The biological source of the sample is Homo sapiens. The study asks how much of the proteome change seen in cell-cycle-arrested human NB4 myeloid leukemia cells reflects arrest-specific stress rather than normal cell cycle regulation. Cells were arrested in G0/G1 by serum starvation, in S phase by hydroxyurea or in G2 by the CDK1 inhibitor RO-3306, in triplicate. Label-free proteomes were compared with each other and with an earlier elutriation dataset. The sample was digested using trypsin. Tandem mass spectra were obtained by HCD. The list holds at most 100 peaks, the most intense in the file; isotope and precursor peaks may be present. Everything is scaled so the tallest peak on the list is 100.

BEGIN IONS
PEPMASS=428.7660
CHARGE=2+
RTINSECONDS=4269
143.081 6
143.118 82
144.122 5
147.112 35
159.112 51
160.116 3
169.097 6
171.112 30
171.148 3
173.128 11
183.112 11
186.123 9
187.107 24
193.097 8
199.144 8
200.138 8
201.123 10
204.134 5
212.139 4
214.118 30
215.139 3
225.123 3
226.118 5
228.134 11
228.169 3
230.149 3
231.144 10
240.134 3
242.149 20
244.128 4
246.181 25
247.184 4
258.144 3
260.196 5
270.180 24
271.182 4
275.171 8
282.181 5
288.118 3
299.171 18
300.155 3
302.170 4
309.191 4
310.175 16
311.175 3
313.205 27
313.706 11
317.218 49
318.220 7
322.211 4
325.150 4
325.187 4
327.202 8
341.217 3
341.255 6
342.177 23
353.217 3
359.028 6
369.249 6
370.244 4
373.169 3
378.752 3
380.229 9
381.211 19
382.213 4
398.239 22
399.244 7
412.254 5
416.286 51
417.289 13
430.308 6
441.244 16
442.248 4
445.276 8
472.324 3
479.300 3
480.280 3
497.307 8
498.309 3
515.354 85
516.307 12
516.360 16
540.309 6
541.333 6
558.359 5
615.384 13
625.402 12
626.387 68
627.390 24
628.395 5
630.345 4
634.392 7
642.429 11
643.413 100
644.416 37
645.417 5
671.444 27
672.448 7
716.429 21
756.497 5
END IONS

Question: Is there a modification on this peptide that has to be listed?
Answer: Yes - carbamylation on the N-terminus.

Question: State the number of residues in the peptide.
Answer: Peptide length = 8 residues.

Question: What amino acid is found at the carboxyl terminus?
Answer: Lysine, i.e. K.

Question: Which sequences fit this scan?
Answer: [Carbamyl]-GLQVVAVK (99%)

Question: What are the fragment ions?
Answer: y6 643.413 | y5 515.354 | int. VA-CO 143.118 | y6-NH3 626.387 | y4 416.286 | y3 317.218 | y6 13C 644.416 | y1 147.112 | int. VA 171.112 | b2 214.118 | y2 246.181 | int. VVA 270.180 | y6-NH3 13C 627.390 | b3 342.177 | int. QVVA 398.239 | int. LQ 242.149 | y5 13C 516.360 | b4 441.244 | y4 13C 417.289 | int. QV 228.134 | a2 186.123 | int. QV-CO 200.138 | int. QVV 327.202 | int. VV 199.144 | y3 13C 318.220 | int. QVVA 13C 399.244 | int. VVAV 369.249 | b5 540.309 | y6 13C2 645.417 | y7 756.497 | int. VA-CO 13C 144.122 | y6-NH3 13C2 628.395 | b3-NH3 325.150 | int. VVA 13C 271.182 | y6²⁺ 322.211 | y2 13C 247.184 | b4 13C 442.248 | int. VV-CO 171.148 | y7²⁺ 378.752 | int. LQV 341.217 | y2-H2O 228.169

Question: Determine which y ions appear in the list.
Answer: y1, y2, y3, y4, y5, y6 and y7.

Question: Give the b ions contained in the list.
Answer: b2, b3, b4 and b5.

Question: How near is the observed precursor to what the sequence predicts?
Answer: Expected m/z 428.7662; deviation -0.4 ppm.